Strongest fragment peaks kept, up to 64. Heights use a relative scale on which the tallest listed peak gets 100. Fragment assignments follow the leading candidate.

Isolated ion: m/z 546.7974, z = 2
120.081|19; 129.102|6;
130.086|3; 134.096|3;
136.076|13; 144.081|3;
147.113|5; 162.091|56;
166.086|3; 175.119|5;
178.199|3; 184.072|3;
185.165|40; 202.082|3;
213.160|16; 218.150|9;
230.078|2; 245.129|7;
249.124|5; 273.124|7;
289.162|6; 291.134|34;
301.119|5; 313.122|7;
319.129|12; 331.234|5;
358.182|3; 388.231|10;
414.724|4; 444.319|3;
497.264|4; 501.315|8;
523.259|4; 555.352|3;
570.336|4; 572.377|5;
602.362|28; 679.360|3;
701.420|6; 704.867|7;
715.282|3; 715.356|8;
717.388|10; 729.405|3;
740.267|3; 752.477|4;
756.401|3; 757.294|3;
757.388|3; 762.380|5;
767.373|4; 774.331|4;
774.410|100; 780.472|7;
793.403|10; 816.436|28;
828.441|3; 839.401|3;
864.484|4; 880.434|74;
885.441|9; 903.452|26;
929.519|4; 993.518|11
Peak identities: Imm-F 120.081 | y1 166.086 | a2 185.165 | b2 213.160 | y2-CH4SO 249.124 | y2 313.122 | internal SNR 358.182 | y8 2+ 497.264 | y4 523.259 | b5 570.336 | y5 679.360 | y6-CH4SO 729.405 | a7 752.477 | b7 780.472 | y6 793.403 | y7-CH4SO 816.436 | y7 880.434 | y8-CH4SO 929.519 | y8 993.518
Peptide matches:
1. VLSNRPIM(ox)F 99%
Precursor error: +0.5 ppm
Bonds covered: 7 of 8
Protein match: Ras GTPase-activating protein-binding protein 1 (G3BP1, Q13283)
Protein's organism: Homo sapiens
Neutral mass: 1091.580 Da
Peptide ends: one end was not made by the enzyme
Order not shown by the fragments: P6-I7

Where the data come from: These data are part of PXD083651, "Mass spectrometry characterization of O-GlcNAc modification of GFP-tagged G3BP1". Species listed for the study: Homo sapiens and Rattus norvegicus. Sample details: strain: H9c2; material: cardiomyoblast cells, GFP-Trap eluate gel band; genotype: overexpression of human EGFP-G3BP1 (adenovirus); dose: MOI 50; time: 24 h after transduction; medium: DMEM with 10% fetal bovine serum; extract: GFP-Trap pull-down, in-gel trypsin digest; fraction: gel bands a-b (~79 kDa doublet). Digestion of the proteins employed trypsin. The spectra come from Orbitrap Fusion Lumos, and fragmentation was by HCD.